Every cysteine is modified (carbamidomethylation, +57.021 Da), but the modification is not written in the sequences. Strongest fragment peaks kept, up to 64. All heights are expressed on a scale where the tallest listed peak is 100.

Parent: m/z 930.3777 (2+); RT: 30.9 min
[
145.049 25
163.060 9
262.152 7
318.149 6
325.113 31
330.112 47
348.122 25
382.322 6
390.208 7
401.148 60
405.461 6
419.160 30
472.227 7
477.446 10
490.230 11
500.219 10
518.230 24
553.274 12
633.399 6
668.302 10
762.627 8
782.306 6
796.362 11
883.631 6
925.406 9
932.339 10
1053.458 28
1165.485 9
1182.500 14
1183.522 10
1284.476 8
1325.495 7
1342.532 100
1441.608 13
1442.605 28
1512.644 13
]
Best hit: EAM(+15.99)AVCEQEQDYQSR, 0.99
PTMs: oxidation on M3; Calculated mass: 1858.7462 Da; Precursor error: -2.9 ppm; Matched intensity: 70%; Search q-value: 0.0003; Taxon: Synechocystis sp.; Order not shown by the fragments: E1-M3, S14-R15
Annotated peaks: 262.15 [y2], 390.21 [y3], 553.27 [y4], 668.30 [y5], 796.36 [y6], 925.41 [y7], 1053.46 [y8], 1182.50 [y9], 1342.53 [y10], 1441.61 [y11], 1512.64 [y12], 348.12 [b3], 419.16 [b4], 518.23 [b5], 1165.49 [y9-NH3], 1325.50 [y10-NH3], 330.11 [b3-H2O], 401.15 [b4-H2O], 500.22 [b5-H2O], 318.15 [int M(+15.99)AV]

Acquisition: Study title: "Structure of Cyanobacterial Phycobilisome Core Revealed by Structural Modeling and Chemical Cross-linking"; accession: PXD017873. Source organism: Synechocystis sp. PCC 6803 substr. GT-S. Sample conditions: treatment: BS3 chemical cross-linking. Protease used: trypsin. The instrument was Q Exactive HF.